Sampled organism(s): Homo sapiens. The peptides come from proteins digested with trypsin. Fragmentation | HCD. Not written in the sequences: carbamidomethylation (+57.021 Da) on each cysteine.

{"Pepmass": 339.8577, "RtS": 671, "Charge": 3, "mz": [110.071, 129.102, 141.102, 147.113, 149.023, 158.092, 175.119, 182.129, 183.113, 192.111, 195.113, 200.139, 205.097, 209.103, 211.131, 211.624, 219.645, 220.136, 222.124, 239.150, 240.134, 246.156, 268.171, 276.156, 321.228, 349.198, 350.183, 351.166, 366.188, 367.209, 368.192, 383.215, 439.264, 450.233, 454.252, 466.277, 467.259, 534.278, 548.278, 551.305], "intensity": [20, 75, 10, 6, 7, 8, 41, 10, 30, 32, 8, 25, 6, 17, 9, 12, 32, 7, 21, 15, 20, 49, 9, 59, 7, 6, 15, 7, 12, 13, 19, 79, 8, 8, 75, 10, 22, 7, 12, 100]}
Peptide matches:
1. (pyro)-QKQVPAHAR: 99%
Modified residues: cyclisation to pyroglutamate on the N-terminus; Monoisotopic mass: 1016.5516 Da; Share of listed intensity explained: 67%; Bonds covered: 7 of 8; Source protein: Complement factor B (CFB, P00751); Position in protein: 731-739; Protein's organism: Homo sapiens; Precursor neutral mass: 1016.551 Da; Residues the ladder does not order: Q1-K2
Identified fragments:
m/z 110.07: immonium H
m/z 158.09: y1-NH3
m/z 175.12: y1
m/z 192.11: y3++
m/z 209.10: internal AH
m/z 222.12: b2-H2O
m/z 240.13: b2
m/z 246.16: y2
m/z 276.16: y5++
m/z 350.18: b3-H2O
m/z 351.17: b3-NH3
m/z 366.19: y3-NH3
m/z 368.19: b3
m/z 383.22: y3
m/z 439.26: a4
m/z 450.23: b4-NH3
m/z 454.25: y4
m/z 467.26: b4
m/z 534.28: y5-NH3
m/z 551.31: y5